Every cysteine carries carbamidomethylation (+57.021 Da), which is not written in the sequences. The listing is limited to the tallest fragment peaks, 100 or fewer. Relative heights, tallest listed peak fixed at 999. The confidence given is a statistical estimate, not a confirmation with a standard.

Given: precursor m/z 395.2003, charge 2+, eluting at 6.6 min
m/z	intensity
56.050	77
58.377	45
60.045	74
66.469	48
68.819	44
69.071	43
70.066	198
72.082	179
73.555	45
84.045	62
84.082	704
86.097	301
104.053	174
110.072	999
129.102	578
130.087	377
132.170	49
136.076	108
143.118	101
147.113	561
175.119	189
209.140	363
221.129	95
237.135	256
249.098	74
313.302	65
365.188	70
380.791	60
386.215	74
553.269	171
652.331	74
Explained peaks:
| m/z | ion |
|---|---|
| 60.045 | immonium S |
| 72.082 | immonium V |
| 84.082 | immonium K-NH3 |
| 104.053 | immonium M |
| 110.072 | immonium H |
| 129.102 | y1-H2O |
| 130.087 | y1-NH3 |
| 147.113 | y1 |
| 209.140 | a2 |
| 237.135 | b2 |
| 365.188 | y3 |
| 553.269 | y5 |
| 652.331 | y6 |
Peptide: HVSTSMK
Estimated confidence: 95%
Modified residues: none | Monoisotopic mass: 788.3851 Da | Bond coverage: 4 of 6 | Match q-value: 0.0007 | Measured neutral mass: 788.386 Da

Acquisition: Apparently 1 µg total protein injected on a Q Exactive with a 12 cm column at room temperature; acetic acid may have been used in extraction. Digested with trypsin. Note that fragmentation was by HCD.